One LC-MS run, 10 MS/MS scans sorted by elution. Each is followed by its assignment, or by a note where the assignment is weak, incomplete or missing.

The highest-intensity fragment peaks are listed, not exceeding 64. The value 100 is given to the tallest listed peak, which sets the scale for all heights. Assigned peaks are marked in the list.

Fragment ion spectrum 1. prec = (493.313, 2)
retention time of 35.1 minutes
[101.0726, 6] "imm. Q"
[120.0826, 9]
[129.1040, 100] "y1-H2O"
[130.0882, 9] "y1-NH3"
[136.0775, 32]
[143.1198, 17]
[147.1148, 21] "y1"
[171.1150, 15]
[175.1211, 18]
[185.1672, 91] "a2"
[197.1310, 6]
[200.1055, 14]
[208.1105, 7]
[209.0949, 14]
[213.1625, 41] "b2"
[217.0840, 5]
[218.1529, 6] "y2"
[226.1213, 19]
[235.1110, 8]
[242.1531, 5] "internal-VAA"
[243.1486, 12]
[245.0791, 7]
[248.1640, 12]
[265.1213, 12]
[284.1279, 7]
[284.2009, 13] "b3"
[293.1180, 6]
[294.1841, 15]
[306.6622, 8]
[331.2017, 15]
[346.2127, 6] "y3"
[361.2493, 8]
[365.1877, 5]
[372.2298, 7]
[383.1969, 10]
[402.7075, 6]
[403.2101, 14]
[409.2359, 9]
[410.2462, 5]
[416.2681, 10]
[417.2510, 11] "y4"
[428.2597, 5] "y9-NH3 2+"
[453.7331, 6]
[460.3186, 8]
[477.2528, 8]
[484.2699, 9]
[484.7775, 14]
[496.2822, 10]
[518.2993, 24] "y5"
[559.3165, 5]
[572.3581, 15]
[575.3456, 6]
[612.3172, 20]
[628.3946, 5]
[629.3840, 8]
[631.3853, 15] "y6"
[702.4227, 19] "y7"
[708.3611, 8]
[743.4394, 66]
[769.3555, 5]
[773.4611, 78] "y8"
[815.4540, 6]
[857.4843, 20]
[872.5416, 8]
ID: IVAAITAQAK
Posterior probability: 0.99
Mods: none
Matched intensity: 45%
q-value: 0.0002
Species: Leuconostoc gasicomitatum

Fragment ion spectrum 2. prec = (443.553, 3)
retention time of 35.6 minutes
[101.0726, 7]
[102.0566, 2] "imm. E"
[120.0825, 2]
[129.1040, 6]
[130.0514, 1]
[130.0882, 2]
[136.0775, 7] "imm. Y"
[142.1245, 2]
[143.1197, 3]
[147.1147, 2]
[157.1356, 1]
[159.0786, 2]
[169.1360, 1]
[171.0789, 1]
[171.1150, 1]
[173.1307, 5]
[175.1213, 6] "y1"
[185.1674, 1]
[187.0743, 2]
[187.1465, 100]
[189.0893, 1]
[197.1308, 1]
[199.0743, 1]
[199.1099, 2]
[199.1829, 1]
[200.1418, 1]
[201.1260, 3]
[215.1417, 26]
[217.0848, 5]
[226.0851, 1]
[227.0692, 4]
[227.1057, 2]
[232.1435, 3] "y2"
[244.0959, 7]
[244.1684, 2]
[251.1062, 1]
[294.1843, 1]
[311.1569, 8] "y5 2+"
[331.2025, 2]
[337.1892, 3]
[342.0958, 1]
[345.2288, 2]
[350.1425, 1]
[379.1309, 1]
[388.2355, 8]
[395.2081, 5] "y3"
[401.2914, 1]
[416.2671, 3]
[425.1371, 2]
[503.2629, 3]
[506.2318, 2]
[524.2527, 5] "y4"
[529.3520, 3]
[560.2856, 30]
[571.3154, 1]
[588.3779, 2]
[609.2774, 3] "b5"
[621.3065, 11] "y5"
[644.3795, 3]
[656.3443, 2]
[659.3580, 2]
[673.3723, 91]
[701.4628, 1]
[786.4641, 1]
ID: MKGYEVPEYGR
Posterior probability: 0.90
Mods: none
Matched intensity: 12%
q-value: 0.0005
Likely interfering peptide: VKVDEVGGEALGR (3+), giving y3 345.23, y4 416.27, b5 571.32, y7 659.36

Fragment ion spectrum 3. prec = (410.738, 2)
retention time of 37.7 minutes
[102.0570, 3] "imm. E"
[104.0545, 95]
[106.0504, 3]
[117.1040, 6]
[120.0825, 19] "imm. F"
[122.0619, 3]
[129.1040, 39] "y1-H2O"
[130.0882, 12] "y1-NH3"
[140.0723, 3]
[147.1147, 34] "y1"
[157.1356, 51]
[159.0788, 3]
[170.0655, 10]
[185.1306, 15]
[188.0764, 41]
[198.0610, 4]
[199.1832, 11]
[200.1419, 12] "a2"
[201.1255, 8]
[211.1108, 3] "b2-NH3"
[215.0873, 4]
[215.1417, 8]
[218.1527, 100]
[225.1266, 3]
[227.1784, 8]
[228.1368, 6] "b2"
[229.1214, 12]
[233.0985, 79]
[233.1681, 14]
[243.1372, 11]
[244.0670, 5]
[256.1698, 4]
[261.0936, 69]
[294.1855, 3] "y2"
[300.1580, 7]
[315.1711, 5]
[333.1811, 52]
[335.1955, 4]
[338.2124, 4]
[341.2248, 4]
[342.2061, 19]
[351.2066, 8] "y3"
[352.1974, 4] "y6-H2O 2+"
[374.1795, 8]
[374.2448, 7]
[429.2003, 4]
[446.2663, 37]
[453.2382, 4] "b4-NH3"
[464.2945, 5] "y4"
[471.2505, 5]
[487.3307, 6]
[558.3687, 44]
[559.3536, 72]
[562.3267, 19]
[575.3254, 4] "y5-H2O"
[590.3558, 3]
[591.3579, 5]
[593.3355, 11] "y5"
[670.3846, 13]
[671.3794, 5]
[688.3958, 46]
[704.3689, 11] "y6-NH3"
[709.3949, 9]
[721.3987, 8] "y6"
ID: VQELGFK
Posterior probability: 0.90
Mods: none
Matched intensity: 16%
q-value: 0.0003
Species: Leuconostoc gasicomitatum

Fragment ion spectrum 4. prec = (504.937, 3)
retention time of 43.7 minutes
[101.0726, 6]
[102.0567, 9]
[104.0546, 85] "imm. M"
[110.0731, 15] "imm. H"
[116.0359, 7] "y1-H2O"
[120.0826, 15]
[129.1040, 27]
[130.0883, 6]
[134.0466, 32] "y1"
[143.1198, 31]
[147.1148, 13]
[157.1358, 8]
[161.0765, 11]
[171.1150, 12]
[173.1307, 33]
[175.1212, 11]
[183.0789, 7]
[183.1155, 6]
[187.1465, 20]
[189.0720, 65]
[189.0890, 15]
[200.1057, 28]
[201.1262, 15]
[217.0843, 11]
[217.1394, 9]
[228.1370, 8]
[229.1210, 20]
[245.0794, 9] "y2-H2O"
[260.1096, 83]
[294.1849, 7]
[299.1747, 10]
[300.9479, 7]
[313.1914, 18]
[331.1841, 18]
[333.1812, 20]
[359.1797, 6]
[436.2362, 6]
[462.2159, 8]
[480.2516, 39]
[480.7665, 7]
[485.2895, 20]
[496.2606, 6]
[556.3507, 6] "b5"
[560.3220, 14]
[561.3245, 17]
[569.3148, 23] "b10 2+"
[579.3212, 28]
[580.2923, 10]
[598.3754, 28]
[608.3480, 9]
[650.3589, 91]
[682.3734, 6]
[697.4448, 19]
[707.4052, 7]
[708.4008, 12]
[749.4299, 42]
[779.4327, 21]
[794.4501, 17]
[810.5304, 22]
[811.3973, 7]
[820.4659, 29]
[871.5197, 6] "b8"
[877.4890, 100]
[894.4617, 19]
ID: KLVSQLMAHEIED
Posterior probability: 0.55
Lower-ranked matches: something unlisted 0.45

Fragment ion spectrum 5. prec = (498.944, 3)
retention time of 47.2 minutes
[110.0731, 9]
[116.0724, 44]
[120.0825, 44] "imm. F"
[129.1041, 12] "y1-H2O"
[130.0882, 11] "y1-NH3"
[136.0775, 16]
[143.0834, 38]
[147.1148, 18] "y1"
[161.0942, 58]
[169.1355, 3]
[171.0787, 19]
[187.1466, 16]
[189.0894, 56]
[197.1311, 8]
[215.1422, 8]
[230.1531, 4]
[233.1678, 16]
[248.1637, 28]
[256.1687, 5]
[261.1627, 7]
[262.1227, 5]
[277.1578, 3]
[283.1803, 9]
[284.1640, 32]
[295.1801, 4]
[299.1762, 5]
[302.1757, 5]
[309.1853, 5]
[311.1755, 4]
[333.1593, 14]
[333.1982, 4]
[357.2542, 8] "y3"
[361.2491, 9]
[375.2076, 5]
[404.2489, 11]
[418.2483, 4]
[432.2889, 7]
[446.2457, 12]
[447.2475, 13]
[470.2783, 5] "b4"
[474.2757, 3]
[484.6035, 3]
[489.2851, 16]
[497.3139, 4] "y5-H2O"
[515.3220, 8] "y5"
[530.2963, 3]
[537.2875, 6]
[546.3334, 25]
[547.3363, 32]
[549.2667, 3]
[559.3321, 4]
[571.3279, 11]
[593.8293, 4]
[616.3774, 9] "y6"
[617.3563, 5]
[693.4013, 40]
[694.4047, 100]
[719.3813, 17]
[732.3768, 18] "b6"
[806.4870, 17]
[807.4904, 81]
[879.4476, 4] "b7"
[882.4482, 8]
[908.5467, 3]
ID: IREAFDFTGTPIK
Posterior probability: 0.90
Mods: none
Matched intensity: 14%
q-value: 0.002

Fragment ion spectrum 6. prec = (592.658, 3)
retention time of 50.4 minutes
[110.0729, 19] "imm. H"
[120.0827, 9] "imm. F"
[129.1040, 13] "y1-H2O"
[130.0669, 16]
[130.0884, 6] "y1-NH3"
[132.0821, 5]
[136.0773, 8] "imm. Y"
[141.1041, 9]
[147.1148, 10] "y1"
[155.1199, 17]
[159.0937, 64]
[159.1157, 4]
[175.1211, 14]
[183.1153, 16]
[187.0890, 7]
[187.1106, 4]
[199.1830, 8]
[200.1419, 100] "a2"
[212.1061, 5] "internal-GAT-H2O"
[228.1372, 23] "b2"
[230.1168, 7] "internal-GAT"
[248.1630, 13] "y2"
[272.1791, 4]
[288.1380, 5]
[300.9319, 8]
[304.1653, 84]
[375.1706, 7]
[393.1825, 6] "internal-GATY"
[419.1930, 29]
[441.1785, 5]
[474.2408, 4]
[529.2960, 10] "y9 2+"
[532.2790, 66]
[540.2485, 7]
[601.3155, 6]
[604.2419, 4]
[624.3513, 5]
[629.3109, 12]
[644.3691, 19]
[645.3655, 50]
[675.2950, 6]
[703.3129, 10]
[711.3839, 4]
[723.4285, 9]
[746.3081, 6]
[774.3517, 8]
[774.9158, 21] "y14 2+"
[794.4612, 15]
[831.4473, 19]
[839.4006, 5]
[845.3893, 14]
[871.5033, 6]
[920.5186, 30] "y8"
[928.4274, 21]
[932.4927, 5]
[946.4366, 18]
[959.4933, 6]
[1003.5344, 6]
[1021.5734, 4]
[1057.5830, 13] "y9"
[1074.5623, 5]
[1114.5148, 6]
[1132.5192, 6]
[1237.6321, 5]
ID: NIGATYVHPDVTFLTK
Posterior probability: 0.90
Mods: none
Matched intensity: 31%
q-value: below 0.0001
Likely interfering peptide: VSDTHYAATWLLDER (3+), giving y1 175.12, b2 187.11, y2 304.17, y3 419.19, y4 532.28, b5 540.25, y5 645.37, b6 703.31, b7 774.35, y6 831.45, b8 845.39, y7 932.49, b9 946.44, y8 1003.53, b10 1132.52, y10 1237.63

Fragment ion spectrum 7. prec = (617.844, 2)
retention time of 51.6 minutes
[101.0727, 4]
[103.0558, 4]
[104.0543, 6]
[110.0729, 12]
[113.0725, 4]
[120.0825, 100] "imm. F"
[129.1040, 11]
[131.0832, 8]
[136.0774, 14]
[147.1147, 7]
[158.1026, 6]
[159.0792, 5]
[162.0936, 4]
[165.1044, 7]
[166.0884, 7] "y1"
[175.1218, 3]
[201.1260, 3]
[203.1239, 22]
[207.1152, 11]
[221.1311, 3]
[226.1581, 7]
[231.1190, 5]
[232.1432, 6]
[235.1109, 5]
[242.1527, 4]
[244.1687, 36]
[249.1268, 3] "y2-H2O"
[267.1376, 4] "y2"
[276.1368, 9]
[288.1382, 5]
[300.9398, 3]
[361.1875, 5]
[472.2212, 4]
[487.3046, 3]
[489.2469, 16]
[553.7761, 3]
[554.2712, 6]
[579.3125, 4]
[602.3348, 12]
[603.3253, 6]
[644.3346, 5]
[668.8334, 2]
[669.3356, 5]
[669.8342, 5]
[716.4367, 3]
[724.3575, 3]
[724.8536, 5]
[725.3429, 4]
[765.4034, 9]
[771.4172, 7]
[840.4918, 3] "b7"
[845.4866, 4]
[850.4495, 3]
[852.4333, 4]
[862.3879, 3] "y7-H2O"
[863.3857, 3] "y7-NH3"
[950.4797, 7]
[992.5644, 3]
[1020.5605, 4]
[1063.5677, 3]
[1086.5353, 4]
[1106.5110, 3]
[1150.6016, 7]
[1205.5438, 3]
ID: KLLQEIDQTF
Posterior probability: 0.90
Mods: none
Matched intensity: 25%
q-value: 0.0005

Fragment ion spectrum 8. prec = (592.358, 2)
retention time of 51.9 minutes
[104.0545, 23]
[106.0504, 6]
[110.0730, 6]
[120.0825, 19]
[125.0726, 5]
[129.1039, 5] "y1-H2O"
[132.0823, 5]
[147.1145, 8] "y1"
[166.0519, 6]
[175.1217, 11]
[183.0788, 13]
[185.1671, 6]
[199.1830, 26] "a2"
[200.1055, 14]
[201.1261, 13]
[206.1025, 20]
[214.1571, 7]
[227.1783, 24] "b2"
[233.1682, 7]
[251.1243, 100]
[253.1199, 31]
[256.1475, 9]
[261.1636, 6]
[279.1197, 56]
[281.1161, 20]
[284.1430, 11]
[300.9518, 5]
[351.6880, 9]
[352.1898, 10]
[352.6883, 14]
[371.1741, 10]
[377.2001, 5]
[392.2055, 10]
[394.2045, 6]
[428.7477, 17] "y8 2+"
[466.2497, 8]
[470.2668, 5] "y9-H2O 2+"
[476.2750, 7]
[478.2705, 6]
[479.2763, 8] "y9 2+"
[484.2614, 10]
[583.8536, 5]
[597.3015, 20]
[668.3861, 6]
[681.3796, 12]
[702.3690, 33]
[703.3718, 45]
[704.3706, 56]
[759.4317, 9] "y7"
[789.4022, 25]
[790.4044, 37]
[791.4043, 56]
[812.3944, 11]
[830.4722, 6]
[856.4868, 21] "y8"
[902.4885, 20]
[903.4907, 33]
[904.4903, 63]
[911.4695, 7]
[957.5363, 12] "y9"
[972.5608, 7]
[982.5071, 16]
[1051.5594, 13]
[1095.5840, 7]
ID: LLTPDEIAAIK
Posterior probability: 0.90
Mods: none
Matched intensity: 12%
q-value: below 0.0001
Likely interfering peptide: MFLSPEVAMR (2+), giving y1 175.12, b2 279.12, y3 377.20, b3 392.21, y6 702.37, y7 789.40, y8 902.49

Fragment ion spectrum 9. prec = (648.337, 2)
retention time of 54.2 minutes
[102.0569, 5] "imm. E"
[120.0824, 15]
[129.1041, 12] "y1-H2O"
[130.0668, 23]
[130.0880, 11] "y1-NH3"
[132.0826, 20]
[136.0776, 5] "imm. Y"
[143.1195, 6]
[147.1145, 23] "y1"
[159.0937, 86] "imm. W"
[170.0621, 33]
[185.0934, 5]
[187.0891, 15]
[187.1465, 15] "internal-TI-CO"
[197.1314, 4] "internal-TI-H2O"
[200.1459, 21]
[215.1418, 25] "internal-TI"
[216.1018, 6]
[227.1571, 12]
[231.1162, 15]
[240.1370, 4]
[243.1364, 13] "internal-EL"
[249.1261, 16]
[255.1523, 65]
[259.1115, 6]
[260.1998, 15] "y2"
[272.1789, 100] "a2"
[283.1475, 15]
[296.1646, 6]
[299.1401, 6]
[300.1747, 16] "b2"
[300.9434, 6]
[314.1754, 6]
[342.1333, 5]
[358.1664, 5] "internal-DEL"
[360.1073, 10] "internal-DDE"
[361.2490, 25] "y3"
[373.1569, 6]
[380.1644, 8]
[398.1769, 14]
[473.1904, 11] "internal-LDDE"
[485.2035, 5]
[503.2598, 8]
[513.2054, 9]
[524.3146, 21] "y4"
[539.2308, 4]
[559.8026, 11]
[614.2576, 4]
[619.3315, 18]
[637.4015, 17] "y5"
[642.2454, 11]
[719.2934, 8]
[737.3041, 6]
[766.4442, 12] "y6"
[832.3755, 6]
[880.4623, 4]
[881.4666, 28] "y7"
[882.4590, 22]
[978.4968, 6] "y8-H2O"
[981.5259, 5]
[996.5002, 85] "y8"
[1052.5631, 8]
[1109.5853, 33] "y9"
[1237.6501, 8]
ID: WLDDELYTIK
Posterior probability: 0.99
Mods: none
Matched intensity: 55%
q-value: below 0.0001

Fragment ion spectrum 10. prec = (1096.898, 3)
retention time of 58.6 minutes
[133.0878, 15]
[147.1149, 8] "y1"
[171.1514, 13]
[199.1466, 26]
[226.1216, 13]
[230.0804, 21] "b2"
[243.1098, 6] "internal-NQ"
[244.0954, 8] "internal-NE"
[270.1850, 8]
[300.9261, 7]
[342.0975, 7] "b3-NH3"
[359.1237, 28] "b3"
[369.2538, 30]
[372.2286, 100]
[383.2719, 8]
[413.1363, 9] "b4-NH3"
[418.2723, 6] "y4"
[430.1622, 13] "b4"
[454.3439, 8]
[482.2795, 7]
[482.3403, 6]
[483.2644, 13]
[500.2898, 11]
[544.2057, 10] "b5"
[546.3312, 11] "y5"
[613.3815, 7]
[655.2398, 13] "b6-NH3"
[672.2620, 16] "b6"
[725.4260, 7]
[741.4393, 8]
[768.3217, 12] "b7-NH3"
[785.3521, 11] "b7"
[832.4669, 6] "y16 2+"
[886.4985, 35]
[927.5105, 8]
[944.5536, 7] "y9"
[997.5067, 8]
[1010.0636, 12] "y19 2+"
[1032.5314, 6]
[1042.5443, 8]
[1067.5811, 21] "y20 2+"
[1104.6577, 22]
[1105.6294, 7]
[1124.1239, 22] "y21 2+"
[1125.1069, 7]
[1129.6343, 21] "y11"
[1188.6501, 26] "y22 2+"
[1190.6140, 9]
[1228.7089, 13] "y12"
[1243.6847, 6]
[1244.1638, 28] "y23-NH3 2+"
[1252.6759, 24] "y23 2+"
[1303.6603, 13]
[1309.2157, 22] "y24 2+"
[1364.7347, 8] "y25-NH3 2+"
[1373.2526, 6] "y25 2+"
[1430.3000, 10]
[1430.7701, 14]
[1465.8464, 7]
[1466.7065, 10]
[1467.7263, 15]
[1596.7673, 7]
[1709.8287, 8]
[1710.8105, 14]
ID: DNEANQLQELDNQLAQHVVGQDIAVQTVAK
Posterior probability: 0.99
Mods: none
Matched intensity: 44%
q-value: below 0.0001
Likely interfering peptide: VVIGINEYNFDWQLQPQK (2+), giving b2 199.15, b4 369.25, y3 372.23, b5 482.34, y4 500.29, b7 725.43, y6 741.44, y7 927.51, y8 1042.54, y10 1303.66

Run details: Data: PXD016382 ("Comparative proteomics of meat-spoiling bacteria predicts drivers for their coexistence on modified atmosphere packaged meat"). Recorded for this sample: material: bacterial cells; medium: meat simulation medium; time: exponential growth phase. Cleavage enzyme: trypsin. MS2 spectra: HCD, acquired on Q Exactive HF-X.